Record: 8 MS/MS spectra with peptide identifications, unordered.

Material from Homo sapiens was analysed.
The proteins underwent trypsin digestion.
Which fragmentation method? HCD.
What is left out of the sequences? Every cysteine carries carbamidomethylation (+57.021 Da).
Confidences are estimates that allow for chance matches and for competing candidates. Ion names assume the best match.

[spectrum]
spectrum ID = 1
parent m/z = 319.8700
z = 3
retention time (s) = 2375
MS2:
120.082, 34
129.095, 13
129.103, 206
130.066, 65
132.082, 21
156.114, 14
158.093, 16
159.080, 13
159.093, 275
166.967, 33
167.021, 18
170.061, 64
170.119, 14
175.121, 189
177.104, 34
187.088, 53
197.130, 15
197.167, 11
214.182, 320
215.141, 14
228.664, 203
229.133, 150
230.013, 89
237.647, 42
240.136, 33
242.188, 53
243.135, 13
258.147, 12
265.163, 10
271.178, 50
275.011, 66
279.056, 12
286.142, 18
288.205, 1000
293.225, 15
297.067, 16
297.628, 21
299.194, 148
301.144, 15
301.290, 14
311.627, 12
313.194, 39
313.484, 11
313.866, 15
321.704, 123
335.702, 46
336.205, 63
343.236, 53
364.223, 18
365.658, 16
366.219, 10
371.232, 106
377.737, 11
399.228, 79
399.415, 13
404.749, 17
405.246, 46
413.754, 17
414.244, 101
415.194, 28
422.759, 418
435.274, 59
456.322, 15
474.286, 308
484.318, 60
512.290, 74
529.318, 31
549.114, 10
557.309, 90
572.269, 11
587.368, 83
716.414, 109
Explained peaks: 175.121 [y1], 288.205 [y2], 474.286 [y3], 237.647 [y3^2], 587.368 [y4], 716.414 [y5], 422.759 [y6^2], 242.188 [b2], 371.232 [b3], 484.318 [b4], 335.702 [b5^2], 158.093 [y1-17], 271.178 [y2-17], 229.133 [y3-17^2], 413.754 [y6-18^2], 414.244 [y6-17^2], 343.236 [a3], 456.322 [a4], 313.866 [parent-18^3], 215.141 [internal EL-28], 240.136 [internal KE-18], 243.135 [internal EL], 258.147 [internal KE], 557.309 [internal KELW], 159.093 [imm W]
Putative IDs: {"LKELWLR": "99%"}
PTMs: none
Monoisotopic mass: 956.5807 Da
Order not shown by the fragments: none

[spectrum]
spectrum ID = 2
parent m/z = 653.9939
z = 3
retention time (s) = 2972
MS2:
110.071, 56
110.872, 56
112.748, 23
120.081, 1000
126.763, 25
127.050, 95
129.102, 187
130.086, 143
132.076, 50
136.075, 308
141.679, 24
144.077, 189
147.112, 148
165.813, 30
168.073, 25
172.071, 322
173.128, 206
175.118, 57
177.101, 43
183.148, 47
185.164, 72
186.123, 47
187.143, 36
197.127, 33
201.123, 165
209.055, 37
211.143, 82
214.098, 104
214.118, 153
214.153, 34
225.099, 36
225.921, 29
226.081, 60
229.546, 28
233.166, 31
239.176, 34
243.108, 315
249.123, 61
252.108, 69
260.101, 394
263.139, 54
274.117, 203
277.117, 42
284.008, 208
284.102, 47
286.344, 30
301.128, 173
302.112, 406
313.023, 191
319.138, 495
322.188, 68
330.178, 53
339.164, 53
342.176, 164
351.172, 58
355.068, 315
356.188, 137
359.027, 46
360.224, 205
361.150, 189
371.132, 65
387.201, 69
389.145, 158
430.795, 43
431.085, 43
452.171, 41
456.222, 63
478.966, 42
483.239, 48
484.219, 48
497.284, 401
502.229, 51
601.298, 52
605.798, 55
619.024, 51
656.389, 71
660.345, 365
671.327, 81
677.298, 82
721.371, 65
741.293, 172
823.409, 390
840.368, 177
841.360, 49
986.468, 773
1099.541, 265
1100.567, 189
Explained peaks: 147.112 [y1], 360.224 [y3], 497.284 [y4], 660.345 [y5], 823.409 [y6], 986.468 [y7], 1099.541 [y8], 671.327 [y10^2], 172.071 [b2], 319.138 [b3], 129.102 [y1-18], 130.086 [y1-17], 605.798 [y9-17^2], 301.128 [b3-18], 302.112 [b3-17], 389.145 [b4-17], 502.229 [b5-17], 601.298 [b6-17], 144.077 [a2], 173.128 [internal SL-28], 186.123 [internal VN-28], 201.123 [internal SL], 214.118 [internal VN], 243.108 [internal NQ], 252.108 [internal HN], 342.176 [internal VNQ], 110.071 [imm H], 120.081 [imm F], 136.075 [imm Y]
Putative IDs: {"NGFSLVNQIYYYHNVK at M+1": "90%"}
PTMs: none
Monoisotopic mass: 1957.9686 Da
Order not shown by the fragments: N1-G2, S4-V6, N7-Q8, N14-V15

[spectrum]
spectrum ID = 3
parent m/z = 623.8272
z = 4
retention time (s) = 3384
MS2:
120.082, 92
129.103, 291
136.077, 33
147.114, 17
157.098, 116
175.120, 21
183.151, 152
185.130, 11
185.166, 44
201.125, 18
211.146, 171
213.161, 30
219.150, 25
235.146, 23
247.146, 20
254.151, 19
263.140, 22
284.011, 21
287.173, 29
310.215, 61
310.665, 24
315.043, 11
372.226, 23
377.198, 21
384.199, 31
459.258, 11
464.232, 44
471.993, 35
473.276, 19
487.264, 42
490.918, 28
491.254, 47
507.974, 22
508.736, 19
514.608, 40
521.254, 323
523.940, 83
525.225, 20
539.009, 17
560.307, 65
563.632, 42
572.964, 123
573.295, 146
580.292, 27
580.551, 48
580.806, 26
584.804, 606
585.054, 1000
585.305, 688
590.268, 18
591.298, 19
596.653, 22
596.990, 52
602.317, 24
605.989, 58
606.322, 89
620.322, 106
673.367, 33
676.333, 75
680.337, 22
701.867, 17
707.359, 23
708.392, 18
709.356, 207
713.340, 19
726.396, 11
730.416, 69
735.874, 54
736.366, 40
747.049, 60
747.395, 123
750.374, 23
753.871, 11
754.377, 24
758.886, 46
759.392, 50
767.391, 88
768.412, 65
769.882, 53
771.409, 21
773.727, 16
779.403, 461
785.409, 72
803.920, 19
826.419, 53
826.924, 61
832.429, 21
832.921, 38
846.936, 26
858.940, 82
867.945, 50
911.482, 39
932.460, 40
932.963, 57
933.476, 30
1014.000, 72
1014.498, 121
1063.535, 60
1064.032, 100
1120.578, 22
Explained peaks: 175.120 [y1], 377.198 [y3], 464.232 [y4], 521.254 [y5], 620.322 [y6], 310.665 [y6^2], 767.391 [y7], 384.199 [y7^2], 701.867 [y12^2], 758.886 [y13^2], 832.429 [y14^2], 867.945 [y15^2], 932.460 [y16^2], 1014.000 [y17^2], 676.333 [y17^3], 1063.535 [y18^2], 709.356 [y18^3], 747.049 [y19^3], 779.403 [y20^3], 584.804 [y20^4], 157.098 [b2], 254.151 [b3], 785.409 [b13^2], 523.940 [b13^3], 602.317 [y6-18], 750.374 [y7-17], 858.940 [y15-18^2], 129.103 [a2], 310.215 [internal VPL], 473.276 [internal PLVY], 120.082 [imm F], 136.077 [imm Y], 585.054 [y20^4 isotope], 585.305 [y20^4 2nd isotope], 759.392 [y13^2 isotope], 932.963 [y16^2 isotope], 1014.498 [y17^2 isotope], 1064.032 [y18^2 isotope]
Putative IDs: {"GVPLVYEAFNWRHGVFVGSAMR": "99%"}
PTMs: none
Monoisotopic mass: 2491.2583 Da
Order not shown by the fragments: G1-V2, W11-H13, G14-V15, A20-M21

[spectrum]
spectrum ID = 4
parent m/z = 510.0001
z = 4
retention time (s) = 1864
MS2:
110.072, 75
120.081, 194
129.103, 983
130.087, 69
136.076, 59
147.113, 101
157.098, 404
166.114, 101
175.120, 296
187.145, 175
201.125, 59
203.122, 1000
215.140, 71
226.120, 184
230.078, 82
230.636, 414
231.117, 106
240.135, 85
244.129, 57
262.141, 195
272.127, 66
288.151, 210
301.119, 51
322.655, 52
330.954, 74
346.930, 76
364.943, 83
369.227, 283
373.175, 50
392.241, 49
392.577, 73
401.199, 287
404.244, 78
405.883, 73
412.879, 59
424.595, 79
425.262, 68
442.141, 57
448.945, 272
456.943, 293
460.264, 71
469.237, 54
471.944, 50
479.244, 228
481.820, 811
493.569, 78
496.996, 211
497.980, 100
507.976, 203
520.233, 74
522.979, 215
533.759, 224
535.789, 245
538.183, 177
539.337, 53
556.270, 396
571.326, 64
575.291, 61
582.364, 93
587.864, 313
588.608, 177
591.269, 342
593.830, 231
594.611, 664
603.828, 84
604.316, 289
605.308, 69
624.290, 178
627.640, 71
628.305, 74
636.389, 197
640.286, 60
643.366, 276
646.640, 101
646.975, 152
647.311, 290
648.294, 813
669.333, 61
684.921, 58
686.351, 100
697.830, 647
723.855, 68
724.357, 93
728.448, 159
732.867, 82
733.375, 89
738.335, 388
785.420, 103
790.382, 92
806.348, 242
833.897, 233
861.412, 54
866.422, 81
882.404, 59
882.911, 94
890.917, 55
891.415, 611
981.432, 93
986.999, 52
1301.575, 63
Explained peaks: 175.120 [y1], 166.114 [y2^2], 460.264 [y3], 230.636 [y3^2], 575.291 [y4], 288.151 [y4^2], 401.199 [y6^2], 479.244 [y8^2], 535.789 [y9^2], 604.316 [y10^2], 732.867 [y12^2], 790.382 [y13^2], 833.897 [y14^2], 556.270 [y14^3], 891.415 [y15^2], 594.611 [y15^3], 627.640 [y16^3], 646.640 [y17^3], 157.098 [b2], 723.855 [y12-18^2], 724.357 [y12-17^2], 882.404 [y15-18^2], 129.103 [a2], 272.127 [internal GVD], 110.072 [imm H], 646.975 [y17^3 isotope], 647.311 [y17^3 2nd isotope], 733.375 [y12^2 isotope], 882.911 [y15-18^2 isotope]
Putative IDs: {"VGVDSDQEHLGVPEN[+0.9840]ERR": "99%"}
PTMs: deamidation on N15
Monoisotopic mass: 2035.9559 Da
Order not shown by the fragments: Q7-E8, G11-V12, P13-E14

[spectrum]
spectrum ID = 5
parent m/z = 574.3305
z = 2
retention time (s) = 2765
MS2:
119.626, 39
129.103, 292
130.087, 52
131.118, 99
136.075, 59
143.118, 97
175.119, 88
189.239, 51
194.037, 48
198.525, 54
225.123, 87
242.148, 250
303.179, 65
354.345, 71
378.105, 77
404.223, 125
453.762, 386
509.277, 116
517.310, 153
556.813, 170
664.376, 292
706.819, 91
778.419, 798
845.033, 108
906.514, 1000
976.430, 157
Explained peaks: 175.119 [y1], 303.179 [y2], 404.223 [y3], 517.310 [y4], 664.376 [y5], 778.419 [y6], 906.514 [y7], 453.762 [y7^2], 242.148 [b2], 509.277 [y8-17^2], 225.123 [b2-17]
Putative IDs: {"LQKNFLTQR": "99%"}
PTMs: none
Monoisotopic mass: 1146.6509 Da
Order not shown by the fragments: L1-Q2

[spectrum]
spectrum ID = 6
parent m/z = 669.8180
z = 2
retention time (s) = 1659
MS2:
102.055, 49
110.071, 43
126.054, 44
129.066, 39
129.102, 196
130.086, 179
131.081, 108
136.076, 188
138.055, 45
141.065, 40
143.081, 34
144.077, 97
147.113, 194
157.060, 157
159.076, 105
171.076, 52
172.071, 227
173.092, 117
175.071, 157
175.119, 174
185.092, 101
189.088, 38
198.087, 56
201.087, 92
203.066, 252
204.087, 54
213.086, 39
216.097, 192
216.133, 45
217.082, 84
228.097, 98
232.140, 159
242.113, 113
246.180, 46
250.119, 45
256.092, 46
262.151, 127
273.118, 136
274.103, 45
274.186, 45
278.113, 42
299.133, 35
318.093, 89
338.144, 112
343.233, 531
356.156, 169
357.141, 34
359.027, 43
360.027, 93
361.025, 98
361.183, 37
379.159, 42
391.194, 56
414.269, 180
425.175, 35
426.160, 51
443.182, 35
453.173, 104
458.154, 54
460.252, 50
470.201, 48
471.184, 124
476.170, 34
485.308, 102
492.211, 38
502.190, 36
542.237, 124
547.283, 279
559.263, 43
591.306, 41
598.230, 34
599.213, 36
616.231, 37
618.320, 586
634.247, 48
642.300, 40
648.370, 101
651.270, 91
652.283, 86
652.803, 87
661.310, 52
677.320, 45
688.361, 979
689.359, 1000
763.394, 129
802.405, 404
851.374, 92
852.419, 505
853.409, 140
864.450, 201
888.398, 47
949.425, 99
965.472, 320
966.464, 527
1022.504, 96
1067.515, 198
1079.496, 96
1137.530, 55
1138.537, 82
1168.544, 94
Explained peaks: 147.113 [y1], 246.180 [y2], 343.233 [y3], 414.269 [y4], 485.308 [y5], 648.370 [y6], 763.394 [y7], 864.450 [y8], 1022.504 [y10], 129.102 [y1-18], 130.086 [y1-17], 136.076 [imm Y]
Putative IDs: {"[+43.0058]-TDGGTTDYAAPVK": "90%"}
PTMs: carbamylation on the N-terminus
Monoisotopic mass: 1337.6099 Da
Order not shown by the fragments: T1-G3, G4-T5

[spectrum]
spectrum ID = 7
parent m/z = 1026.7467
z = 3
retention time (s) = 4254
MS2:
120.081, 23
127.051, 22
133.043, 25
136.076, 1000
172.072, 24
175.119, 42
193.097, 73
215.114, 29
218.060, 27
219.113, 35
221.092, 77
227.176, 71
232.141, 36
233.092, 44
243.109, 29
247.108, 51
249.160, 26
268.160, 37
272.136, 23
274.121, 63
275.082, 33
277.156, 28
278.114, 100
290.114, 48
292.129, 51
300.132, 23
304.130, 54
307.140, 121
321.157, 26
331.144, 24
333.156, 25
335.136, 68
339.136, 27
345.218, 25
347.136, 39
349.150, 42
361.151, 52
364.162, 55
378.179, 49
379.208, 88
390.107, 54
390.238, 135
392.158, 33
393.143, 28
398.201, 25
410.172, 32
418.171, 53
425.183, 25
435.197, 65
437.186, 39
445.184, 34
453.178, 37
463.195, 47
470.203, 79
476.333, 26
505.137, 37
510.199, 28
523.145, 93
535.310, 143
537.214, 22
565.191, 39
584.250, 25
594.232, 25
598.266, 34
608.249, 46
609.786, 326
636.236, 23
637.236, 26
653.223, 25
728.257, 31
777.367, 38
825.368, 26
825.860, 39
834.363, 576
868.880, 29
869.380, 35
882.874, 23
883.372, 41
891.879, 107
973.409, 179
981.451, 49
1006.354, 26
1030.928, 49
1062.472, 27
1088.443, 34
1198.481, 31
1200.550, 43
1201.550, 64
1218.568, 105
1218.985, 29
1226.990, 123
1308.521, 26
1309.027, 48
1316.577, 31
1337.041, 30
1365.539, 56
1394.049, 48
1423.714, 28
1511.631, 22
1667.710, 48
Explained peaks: 175.119 [y1], 232.141 [y2], 379.208 [y3], 535.310 [y4], 268.160 [y4^2], 1218.568 [y11], 609.786 [y11^2], 1667.710 [y15], 834.363 [y15^2], 891.879 [y16^2], 973.409 [y17^2], 1030.928 [y18^2], 1088.443 [y19^2], 1198.481 [y21^2], 1226.990 [y22^2], 1308.521 [y23^2], 1337.041 [y24^2], 1365.539 [y25^2], 1394.049 [y26^2], 292.129 [b3], 349.150 [b4], 463.195 [b6], 215.114 [y2-17], 777.367 [y7-17], 981.451 [y9-17], 1200.550 [y11-18], 1201.550 [y11-17], 1316.577 [y12-17], 825.368 [y15-18^2], 825.860 [y15-17^2], 882.874 [y16-18^2], 883.372 [y16-17^2], 274.121 [b3-18], 331.144 [b4-18], 445.184 [b6-18], 608.249 [b7-18], 321.157 [a4], 435.197 [a6], 172.072 [internal GGG], 193.097 [internal YG-28], 221.092 [internal YG], 272.136 [internal DR], 278.114 [internal YN], 335.136 [internal GYN], 393.143 [internal YND], 425.183 [internal GYGF], 120.081 [imm F], 136.076 [imm Y], 1309.027 [y23^2 isotope]
Putative IDs: {"GAYGGGYGGYDDYN[+0.9840]GYNDGYGFGSDRFGR": "99%"}
PTMs: deamidation on N14
Monoisotopic mass: 3077.2125 Da
Order not shown by the fragments: G1-Y3, G9-Y10, G15-D18, G19-D25

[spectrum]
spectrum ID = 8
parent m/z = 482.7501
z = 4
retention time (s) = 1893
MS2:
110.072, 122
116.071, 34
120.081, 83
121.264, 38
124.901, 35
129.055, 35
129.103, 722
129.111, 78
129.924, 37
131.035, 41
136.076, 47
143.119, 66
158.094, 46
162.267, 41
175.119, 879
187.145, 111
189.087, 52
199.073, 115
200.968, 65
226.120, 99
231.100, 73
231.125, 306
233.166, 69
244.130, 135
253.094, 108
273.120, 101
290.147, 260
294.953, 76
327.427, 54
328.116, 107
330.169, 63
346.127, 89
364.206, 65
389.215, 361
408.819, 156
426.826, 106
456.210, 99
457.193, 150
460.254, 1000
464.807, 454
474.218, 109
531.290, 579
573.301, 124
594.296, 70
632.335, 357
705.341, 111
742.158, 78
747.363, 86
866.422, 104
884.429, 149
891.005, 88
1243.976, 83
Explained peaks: 175.119 [y1], 290.147 [y2], 389.215 [y3], 460.254 [y4], 531.290 [y5], 632.335 [y6], 747.363 [y7], 884.429 [y8], 244.130 [b2], 474.218 [b4], 158.094 [y1-17], 273.120 [y2-17], 866.422 [y8-18], 226.120 [b2-18], 456.210 [b4-18], 457.193 [b4-17], 231.100 [internal TE], 253.094 [internal HD], 328.116 [internal DTE-18], 330.169 [internal TEV], 346.127 [internal DTE], 110.072 [imm H]
Putative IDs: {"KDTEVETLKHDTAAVDR": "99%"}
PTMs: none
Monoisotopic mass: 1926.9647 Da
Order not shown by the fragments: K1-D2, T3-E4, V5-K9